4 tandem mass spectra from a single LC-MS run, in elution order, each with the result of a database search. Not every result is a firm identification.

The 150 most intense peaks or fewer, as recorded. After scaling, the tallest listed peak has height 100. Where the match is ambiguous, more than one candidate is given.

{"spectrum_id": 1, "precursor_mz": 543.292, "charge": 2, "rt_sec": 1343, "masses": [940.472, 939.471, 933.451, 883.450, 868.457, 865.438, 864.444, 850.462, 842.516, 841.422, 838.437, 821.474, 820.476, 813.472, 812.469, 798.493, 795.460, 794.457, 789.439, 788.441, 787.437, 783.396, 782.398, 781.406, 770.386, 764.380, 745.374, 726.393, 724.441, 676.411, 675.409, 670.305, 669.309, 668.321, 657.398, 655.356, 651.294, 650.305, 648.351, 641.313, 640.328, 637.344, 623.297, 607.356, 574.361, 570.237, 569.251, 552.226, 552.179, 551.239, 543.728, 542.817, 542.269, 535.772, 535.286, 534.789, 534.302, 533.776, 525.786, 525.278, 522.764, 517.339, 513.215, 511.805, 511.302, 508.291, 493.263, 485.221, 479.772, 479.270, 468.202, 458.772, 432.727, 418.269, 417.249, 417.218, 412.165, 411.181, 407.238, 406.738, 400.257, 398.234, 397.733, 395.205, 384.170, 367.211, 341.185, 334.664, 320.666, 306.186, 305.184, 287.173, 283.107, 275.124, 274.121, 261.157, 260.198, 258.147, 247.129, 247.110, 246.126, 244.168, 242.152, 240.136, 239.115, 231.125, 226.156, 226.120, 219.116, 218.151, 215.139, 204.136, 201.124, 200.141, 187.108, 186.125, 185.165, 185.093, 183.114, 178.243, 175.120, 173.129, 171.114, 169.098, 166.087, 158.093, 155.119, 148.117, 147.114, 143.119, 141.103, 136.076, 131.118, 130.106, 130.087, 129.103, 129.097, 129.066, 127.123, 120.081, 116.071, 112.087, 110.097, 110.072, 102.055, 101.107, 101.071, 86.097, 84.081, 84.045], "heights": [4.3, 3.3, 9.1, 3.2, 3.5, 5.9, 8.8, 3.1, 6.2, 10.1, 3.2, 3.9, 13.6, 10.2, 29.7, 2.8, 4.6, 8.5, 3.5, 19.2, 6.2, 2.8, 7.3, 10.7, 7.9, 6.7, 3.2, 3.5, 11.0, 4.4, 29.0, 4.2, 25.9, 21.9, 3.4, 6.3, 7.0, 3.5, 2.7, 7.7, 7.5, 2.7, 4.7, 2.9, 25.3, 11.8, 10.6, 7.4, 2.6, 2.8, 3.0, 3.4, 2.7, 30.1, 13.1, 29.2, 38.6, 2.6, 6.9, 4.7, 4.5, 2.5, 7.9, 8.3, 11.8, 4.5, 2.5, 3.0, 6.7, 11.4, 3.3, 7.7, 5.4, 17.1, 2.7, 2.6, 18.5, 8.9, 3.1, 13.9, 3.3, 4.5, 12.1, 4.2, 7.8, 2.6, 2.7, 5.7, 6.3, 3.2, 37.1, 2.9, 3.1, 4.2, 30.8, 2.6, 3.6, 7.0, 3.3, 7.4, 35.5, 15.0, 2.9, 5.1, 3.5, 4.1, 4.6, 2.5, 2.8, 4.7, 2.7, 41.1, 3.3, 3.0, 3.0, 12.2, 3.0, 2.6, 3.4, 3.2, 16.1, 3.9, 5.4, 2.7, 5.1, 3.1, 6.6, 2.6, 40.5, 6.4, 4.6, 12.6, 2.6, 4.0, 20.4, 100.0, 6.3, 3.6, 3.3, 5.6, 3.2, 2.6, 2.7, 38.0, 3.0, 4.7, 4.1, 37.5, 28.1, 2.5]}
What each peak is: no ion series assigned
Peptide matches: unassigned

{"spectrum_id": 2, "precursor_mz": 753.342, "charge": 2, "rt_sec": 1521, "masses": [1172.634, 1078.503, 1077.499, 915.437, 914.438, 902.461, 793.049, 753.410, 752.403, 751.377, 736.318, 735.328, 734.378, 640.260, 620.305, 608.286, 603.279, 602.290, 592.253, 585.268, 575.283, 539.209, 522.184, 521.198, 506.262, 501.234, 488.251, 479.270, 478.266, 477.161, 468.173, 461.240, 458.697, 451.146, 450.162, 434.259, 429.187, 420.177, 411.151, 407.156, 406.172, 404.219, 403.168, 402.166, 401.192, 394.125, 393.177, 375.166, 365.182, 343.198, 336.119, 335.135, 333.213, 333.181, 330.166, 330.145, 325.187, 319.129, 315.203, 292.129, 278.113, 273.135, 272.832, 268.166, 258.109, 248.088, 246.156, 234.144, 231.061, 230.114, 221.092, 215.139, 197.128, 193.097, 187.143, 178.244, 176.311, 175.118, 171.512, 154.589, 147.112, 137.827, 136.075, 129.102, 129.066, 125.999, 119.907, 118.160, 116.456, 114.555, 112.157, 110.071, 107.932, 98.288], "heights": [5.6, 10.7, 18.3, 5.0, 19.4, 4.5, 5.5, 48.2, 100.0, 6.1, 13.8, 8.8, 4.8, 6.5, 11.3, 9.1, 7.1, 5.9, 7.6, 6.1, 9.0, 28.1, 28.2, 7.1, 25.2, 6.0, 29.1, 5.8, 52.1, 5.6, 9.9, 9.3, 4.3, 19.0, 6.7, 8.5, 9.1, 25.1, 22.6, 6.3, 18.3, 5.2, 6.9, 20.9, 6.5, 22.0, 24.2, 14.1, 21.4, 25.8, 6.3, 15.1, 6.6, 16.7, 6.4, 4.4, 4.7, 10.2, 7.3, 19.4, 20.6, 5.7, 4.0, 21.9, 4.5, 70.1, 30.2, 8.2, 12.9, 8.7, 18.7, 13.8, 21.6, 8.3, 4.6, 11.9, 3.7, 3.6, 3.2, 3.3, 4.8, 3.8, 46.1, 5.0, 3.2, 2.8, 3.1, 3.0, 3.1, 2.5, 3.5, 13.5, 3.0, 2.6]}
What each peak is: 175.118 y1, 246.156 y2, 751.377 y6, 914.438 y7, 1077.499 y8, 129.066 b2, 292.129 b3, 429.187 b4, 592.253 b5, 401.192 a4, 110.071 Imm-H, 136.075 Imm-Y, 915.437 y7 13C, 1078.503 y8 13C
Peptide matches:
#1 AGYHYYFDKDAR, more likely than not

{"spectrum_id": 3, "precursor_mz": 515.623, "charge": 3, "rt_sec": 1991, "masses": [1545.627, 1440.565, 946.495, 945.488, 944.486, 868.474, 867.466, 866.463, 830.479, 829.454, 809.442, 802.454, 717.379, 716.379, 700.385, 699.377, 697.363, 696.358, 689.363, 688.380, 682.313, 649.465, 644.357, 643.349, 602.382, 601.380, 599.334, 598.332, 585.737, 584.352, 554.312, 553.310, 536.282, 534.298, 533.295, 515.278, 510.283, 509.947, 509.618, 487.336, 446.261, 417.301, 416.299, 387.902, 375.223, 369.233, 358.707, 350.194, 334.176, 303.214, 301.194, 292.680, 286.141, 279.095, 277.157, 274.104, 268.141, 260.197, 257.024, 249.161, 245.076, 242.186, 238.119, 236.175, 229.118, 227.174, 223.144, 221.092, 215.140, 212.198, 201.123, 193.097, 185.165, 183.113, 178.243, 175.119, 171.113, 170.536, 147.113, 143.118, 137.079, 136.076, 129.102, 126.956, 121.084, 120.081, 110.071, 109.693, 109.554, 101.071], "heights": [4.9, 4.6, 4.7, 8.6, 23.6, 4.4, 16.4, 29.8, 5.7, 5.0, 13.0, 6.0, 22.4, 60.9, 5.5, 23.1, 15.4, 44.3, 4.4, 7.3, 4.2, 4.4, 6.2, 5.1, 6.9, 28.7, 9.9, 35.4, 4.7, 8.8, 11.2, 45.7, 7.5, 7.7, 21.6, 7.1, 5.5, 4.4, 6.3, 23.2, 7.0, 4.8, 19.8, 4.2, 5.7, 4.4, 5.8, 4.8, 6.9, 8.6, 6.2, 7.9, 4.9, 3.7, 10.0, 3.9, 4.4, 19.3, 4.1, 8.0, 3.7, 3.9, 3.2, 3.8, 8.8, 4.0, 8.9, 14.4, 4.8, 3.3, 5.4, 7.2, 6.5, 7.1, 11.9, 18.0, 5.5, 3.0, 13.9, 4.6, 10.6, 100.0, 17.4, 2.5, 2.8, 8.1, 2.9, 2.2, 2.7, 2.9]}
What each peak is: 175.119 y1, 303.214 y2, 416.299 y3, 487.336 y4, 601.380 y5, 301.194 y5²⁺, 358.707 y6²⁺, 553.310 b4, 277.157 b4²⁺, 716.379 b5, 829.454 b6, 944.486 b7, 584.352 y5-NH3, 292.680 y5-NH3²⁺, 699.377 y6-NH3, 350.194 y6-NH3²⁺, 536.282 b4-NH3, 688.380 a5, 509.618 prec-H2O³⁺, 201.123 internal-ID-CO, 229.118 internal-ID, 242.186 internal-LK, 101.071 Imm-Q, 136.076 Imm-Y, 137.079 Imm-Y 13C, 417.301 y3 13C, 554.312 b4 13C, 602.382 y5 13C, 700.385 y6-NH3 13C, 717.379 b5 13C, 945.488 b7 13C, 946.495 b7 13C2
Peptide matches:
#1 (+26)-QRIEYIDNALKR, about even

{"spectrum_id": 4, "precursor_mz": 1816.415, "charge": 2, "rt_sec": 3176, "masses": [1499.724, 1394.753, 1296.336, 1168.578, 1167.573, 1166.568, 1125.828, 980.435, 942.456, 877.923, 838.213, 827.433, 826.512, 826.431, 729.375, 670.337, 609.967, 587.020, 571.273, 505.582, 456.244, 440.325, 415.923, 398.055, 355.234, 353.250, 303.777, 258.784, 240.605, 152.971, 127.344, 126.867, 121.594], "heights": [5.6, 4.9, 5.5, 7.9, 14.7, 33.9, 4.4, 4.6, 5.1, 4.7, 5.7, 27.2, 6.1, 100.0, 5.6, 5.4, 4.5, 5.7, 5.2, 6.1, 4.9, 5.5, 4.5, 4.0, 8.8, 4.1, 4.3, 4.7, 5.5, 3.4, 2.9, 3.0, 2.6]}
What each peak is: 729.375 y6, 826.431 y7, 1166.568 y10, 1499.724 y13, 355.234 b4, 1394.753 b14, 571.273 internal-PTSGEV, 827.433 y7 13C, 1167.573 y10 13C, 1168.578 y10 13C2
Peptide matches:
#1 IIAGIEQPTSGEVVFSPGYSVGYLPQDPPLNEEK via the M+1 peak, about even

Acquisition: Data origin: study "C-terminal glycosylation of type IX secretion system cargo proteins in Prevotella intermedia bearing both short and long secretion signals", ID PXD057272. Sample species: Prevotella intermedia ATCC 25611 = DSM 20706. Sample details: strain: ATCC 25611; medium: brain-heart infusion and tryptic soy broth with hemin, vitamin K and cysteine; time: 24 h growth. The digesting enzyme was trypsin. Spectra were acquired on Orbitrap Fusion Lumos.